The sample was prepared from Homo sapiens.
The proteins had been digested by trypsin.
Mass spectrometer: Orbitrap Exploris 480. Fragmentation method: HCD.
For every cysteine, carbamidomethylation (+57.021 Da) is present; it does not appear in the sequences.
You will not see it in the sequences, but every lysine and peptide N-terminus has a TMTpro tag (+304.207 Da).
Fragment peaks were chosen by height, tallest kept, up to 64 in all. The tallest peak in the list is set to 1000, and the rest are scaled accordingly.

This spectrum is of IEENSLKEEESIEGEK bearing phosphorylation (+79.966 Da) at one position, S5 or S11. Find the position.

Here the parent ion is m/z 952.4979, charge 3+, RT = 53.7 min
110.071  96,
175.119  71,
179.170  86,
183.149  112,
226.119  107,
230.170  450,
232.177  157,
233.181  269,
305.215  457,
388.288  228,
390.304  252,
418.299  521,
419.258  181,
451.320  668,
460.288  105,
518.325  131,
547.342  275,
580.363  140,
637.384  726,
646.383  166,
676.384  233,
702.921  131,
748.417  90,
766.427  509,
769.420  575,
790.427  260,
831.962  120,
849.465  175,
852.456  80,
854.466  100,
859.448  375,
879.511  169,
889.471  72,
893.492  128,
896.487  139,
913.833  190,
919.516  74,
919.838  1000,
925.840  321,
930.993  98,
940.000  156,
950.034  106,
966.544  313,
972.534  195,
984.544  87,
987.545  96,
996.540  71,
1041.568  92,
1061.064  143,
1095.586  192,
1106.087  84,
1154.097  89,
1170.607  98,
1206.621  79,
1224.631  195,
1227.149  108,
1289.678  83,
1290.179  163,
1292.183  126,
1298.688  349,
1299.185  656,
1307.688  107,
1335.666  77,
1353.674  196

The modification sits at S5, so the peptide is IEENS(+79.97)LKEEESIEGEK. Modification at S5 explains y6+ at 966.544, y8+ at 1224.631 and y9+ at 1353.674; modification at S11 does not.

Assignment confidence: 99%
Labelled peaks: cleaved tag 305.215, a1+ 390.304, b1+ 418.299, y1+ 451.320, b2+ 547.342, y2+ 580.363, y3+ 637.384, b3+ 676.384, b7-H3PO4++ 702.921, y4-H2O+ 748.417, y4+ 766.427, b4+ 790.427, b9-H3PO4++ 831.962, b5-H3PO4+ 859.448, y5+ 879.511, y10++ 893.492, b10-H3PO4++ 896.487, p-H3PO4+++ 919.838, b11-H3PO4++ 940.000, y11++ 950.034, y6+ 966.544, b6-H3PO4+ 972.534, y12-H3PO4++ 984.544, b12-H3PO4++ 996.540, y13-H3PO4++ 1041.568, b13-H3PO4++ 1061.064, y7+ 1095.586, y14-H3PO4++ 1106.087, b15-H3PO4++ 1154.097, y15-H3PO4++ 1170.607, y8-H2O+ 1206.621, y8+ 1224.631, y9-H2O+ 1335.666, y9+ 1353.674